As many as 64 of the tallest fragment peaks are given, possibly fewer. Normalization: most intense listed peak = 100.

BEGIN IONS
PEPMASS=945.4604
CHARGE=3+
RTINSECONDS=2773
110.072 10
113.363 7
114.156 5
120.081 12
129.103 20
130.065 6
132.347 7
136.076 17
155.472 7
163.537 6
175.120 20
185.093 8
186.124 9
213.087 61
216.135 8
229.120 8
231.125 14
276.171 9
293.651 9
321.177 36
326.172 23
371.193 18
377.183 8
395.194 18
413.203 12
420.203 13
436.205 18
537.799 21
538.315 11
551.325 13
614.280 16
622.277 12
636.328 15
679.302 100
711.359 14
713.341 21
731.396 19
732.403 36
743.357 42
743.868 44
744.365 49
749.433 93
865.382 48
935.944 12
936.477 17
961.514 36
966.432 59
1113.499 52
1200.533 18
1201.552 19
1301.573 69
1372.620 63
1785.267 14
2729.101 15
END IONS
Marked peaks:
321.177,y3
436.205,y4
622.277,y5
679.302,y6
865.382,y7
966.432,y8
1113.499,y9
1200.533,y10
1301.573,y11
1372.620,y12
749.433,b6
961.514,b8
537.799,b9++
731.396,b13++
129.103,y1-H2O
216.135,y2-H2O
732.403,b6-NH3
185.093,int. PD-CO
213.087,int. PD
229.120,int. DL
326.172,int. IPD
371.193,int. LQE
413.203,int. PDLS
614.280,int. PDLSSN
110.072,Imm-H
120.081,Imm-F
Best candidate: KHLQEIPDLSSNVATSFTWGWDSSK at M+1, tentative, 60% / KHLQEIPDLSSN(deam)VATSFTWGWDSSK, speculative, 30%
From protein: S-phase kinase-associated protein 2 (SKP2, Q13309) | Species: Homo sapiens | Neutral mass: 2833.359 Da (M+1 peak)

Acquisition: organism=Homo sapiens. enzyme=trypsin. Ions fragmented via HCD.